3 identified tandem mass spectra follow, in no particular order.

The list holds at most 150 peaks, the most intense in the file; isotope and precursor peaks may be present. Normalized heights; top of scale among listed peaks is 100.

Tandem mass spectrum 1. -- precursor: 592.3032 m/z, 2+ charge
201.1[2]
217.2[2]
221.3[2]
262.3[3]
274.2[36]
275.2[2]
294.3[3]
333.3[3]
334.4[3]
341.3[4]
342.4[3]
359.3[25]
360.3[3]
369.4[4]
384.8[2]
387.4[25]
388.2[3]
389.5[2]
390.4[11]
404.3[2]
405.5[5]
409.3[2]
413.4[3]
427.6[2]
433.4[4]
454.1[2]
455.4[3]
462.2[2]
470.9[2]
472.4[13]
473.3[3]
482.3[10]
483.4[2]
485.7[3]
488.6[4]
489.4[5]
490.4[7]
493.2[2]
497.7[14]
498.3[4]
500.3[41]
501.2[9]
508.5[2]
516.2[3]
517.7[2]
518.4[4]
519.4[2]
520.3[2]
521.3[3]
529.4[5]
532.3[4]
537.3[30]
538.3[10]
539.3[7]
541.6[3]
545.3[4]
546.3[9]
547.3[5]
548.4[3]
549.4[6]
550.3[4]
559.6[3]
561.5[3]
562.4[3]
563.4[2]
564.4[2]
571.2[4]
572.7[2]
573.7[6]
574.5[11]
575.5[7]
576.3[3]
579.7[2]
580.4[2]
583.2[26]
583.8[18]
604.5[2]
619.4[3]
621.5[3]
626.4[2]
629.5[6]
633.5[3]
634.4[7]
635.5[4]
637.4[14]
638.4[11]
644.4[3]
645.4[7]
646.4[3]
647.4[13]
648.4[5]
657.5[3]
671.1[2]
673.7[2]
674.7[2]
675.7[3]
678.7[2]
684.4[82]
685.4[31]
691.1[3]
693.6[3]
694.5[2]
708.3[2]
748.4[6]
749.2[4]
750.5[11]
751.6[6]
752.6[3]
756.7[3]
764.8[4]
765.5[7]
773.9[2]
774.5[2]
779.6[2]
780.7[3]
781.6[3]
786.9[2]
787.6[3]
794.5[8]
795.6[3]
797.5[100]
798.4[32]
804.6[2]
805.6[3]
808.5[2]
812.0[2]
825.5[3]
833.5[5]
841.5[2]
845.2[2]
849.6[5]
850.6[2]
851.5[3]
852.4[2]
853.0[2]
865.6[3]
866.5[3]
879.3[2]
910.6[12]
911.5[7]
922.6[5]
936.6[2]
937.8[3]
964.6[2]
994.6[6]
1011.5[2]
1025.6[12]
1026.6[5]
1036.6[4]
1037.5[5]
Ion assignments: 537.3 y5 | 684.4 y6 | 797.5 y7 | 910.6 y8 | 1025.6 y9 | 274.2 b3 | 387.4 b4 | 500.3 b5 | 647.4 b6 | 794.5 b7 | 851.5 b8 | 922.6 b9 | 482.3 b5-H2O | 833.5 b8-H2O | 359.3 a4 | 472.4 a5 | 390.4 y4 or y7-H2O²⁺ | 388.2 b4 13C | 483.4 b5-H2O 13C | 501.2 b5 13C | 538.3 y5 13C | 648.4 b6 13C | 685.4 y6 13C | 795.6 b7 13C | 798.4 y7 13C | 852.4 b8 13C | 911.5 y8 13C | 1026.6 y9 13C
Candidate sequences: {"TGDIIFFGADK": "very high"}
Chemical formula: C55H82N12O17; Mass error: -0.2 ppm; Backbone bonds with an ion: 8 of 10

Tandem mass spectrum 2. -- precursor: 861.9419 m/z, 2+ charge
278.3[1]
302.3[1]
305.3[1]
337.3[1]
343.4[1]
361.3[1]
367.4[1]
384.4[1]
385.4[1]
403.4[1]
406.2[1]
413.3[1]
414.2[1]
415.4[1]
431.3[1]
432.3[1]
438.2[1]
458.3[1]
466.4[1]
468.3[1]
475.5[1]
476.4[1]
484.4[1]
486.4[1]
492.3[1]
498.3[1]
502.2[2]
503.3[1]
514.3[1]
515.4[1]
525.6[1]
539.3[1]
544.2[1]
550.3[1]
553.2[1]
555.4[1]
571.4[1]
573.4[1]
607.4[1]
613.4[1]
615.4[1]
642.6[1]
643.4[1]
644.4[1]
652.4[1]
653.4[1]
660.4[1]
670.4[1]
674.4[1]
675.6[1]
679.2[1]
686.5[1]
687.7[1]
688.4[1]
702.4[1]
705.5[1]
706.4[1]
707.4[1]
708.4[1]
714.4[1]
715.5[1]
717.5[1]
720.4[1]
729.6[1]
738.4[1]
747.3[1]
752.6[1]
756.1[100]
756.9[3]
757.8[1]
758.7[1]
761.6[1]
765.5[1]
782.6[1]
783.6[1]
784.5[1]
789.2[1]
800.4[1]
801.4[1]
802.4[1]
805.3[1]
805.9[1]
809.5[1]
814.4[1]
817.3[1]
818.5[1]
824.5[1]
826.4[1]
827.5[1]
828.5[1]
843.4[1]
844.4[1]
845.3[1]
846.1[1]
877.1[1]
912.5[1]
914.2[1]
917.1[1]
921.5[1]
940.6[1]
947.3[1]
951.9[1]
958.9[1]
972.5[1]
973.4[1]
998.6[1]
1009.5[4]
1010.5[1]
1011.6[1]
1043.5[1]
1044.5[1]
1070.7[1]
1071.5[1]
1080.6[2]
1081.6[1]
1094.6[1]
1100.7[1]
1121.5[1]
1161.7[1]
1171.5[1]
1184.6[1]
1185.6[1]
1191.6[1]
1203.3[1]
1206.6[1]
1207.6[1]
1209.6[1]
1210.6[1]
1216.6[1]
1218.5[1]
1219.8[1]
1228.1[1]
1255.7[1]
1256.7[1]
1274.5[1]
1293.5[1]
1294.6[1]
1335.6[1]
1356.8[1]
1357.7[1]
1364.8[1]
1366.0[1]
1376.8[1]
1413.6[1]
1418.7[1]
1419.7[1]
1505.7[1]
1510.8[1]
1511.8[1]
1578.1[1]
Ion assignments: 1009.5 y9 | 756.1 y14²⁺ | 1010.5 y9 13C
Candidate sequences: {"LVPGFEAPEMLAYSAK": "high"}
Chemical formula: C80H123N17O23S; Mass error: -0.3 ppm; Backbone bonds with an ion: 2 of 15

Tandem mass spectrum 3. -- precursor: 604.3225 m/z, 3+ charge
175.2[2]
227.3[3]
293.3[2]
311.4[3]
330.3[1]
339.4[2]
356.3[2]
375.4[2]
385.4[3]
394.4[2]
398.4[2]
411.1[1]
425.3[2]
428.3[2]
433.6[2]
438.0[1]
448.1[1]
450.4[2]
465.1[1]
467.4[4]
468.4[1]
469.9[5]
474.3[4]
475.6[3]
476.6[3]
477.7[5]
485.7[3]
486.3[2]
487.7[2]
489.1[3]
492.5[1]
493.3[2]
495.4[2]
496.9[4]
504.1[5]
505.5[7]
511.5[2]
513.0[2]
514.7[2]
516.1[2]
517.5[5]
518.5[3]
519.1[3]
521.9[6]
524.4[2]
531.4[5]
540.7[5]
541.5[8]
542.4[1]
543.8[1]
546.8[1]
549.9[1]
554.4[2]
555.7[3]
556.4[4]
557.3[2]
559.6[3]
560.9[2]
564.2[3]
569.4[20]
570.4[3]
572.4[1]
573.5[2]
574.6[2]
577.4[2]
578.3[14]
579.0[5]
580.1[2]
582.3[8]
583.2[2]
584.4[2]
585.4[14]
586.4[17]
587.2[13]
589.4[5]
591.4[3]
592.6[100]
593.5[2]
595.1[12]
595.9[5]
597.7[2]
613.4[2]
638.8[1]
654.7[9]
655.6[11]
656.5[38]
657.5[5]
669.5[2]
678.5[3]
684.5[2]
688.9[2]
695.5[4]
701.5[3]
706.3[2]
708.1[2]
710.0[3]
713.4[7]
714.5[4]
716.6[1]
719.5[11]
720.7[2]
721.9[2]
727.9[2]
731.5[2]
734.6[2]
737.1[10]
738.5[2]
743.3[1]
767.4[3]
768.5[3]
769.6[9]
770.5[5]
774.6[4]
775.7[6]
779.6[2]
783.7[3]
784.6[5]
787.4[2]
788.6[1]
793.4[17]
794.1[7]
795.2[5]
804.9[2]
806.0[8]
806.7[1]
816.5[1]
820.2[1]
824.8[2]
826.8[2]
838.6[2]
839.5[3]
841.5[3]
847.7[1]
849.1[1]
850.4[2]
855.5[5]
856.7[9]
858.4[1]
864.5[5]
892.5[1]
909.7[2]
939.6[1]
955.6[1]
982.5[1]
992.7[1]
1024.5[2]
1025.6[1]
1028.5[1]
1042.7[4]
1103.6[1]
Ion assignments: 585.4 y5 | 656.5 y6 | 769.6 y7 | 856.7 y8 | 713.4 b6 | 578.3 b11²⁺ | 582.3 b5-H2O | 695.5 b6-H2O | 569.4 b11-H2O²⁺ | 583.2 b5-H2O 13C | 657.5 y6 13C | 770.5 y7 13C
Candidate sequences: {"ENLQDIAGNSIAPIVEK": "very high"}
Chemical formula: C78H131N21O28; Mass error: -0.9 ppm; Backbone bonds with an ion: 5 of 16

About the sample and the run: The study covers Bathymodiolus thermophilus and Bathymodiolus azoricus. Sample conditions: material: gill tissue. The proteins had been digested by trypsin. MS2 resolution: low (0.5 m/z tolerance).